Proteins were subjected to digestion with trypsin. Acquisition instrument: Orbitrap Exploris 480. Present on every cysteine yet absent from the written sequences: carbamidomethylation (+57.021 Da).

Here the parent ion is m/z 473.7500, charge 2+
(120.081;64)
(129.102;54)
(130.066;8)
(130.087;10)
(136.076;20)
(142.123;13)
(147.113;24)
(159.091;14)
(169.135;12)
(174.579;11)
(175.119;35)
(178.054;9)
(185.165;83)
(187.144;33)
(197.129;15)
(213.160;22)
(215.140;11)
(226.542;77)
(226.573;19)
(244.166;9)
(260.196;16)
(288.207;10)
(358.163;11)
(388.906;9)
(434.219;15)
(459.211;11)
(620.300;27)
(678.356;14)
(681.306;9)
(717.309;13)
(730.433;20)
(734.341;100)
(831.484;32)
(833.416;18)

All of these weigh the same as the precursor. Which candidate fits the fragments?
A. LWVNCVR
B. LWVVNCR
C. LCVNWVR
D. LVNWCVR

LVNWCVR (D).

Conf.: 98%
Labelled peaks:
m/z 159.091: immonium W
m/z 175.119: y1
m/z 185.165: a2
m/z 213.160: b2
m/z 434.219: y3
m/z 620.300: y4
m/z 717.309: y5-NH3
m/z 734.341: y5
m/z 833.416: y6